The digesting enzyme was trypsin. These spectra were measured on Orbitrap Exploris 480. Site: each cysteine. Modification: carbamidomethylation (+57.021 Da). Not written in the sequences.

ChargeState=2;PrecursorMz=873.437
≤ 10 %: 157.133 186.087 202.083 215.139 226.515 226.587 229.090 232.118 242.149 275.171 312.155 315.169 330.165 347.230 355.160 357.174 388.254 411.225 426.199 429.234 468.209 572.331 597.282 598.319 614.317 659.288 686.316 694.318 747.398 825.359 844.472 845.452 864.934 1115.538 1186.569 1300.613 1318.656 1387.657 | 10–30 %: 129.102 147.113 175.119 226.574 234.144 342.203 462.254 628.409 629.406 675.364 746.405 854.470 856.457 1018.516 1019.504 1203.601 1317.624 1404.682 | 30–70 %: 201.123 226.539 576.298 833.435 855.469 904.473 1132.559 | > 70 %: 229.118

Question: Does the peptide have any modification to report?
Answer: No.

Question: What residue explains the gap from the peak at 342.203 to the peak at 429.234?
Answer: The peaks are 87.031 apart, matching serine (S) with residue mass 87.032.

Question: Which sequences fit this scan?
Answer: VELSNANNASAVNDLSK (confidence 0.99)

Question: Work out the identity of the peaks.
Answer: [(129.10, "y1-H2O"), (147.11, "y1"), (186.09, "internal NA"), (201.12, "a2"), (202.08, "internal SN"), (229.12, "b2"), (234.14, "y2"), (312.16, "internal ELS-H2O"), (315.17, "internal LSN"), (330.17, "internal ELS"), (342.20, "b3"), (347.23, "y3"), (411.23, "b4-H2O"), (429.23, "b4"), (462.25, "y4"), (576.30, "y5"), (597.28, "b6-NH3"), (614.32, "b6"), (675.36, "y6"), (746.41, "y7"), (833.44, "y8"), (904.47, "y9"), (1018.52, "y10"), (1115.54, "y11-NH3"), (1132.56, "y11"), (1186.57, "y12-NH3"), (1203.60, "y12"), (1300.61, "y13-NH3"), (1404.68, "y14")]

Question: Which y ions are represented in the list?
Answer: y1, y2, y3, y4, y5, y6, y7, y8, y9, y10, y11, y12 and y14.